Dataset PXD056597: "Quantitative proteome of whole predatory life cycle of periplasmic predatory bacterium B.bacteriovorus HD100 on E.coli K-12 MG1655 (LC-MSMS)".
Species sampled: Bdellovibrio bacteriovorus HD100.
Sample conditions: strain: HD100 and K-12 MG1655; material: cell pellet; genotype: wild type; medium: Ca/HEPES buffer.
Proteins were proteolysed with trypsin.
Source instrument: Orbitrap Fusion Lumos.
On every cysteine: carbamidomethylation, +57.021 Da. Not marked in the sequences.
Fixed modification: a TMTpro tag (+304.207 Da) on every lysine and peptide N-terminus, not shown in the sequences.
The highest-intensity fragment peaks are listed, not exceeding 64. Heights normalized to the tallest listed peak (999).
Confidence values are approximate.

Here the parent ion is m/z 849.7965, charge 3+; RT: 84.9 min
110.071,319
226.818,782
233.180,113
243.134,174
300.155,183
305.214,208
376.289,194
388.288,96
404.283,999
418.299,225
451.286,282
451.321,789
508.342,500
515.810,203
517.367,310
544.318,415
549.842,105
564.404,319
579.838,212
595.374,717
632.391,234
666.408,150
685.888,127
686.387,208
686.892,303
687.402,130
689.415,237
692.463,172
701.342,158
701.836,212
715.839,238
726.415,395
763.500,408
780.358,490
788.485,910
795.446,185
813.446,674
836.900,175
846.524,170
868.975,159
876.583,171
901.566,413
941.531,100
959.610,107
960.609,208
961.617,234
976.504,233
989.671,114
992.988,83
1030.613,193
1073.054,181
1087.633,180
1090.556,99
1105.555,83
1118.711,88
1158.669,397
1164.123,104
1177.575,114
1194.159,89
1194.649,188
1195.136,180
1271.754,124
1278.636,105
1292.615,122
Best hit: VPWCEAGMGHELLAQLK
Conf.: secure, 99%
Modified residues: only the fixed ones
Molecular formula: C102[13C]14H185N25[15N]4O30S2
Share of listed intensity explained: 23%
Cleavages seen: 9 of 16
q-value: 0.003
Protein: Proline--tRNA ligase (proS, Q6MIW2)
Position in protein: 449-465
Organism: Bdellovibrio bacteriovorus
Neutral mass: 2546.368 Da
Stretches of unproven order: P2-G9
Fragment annotation:
451.32	y1
564.40	y2
692.46	y3
763.50	y4
876.58	y5
989.67	y6
1118.71	y7
404.28	b1
1292.62	b9
376.29	a1
110.07	H immonium
305.21	whole tag
Likely interfering peptide: VIESLIHSGEPLGLEAGSK (3+), giving b2 517.37, y3 595.37, y4 666.41, b5 846.52, b6 959.61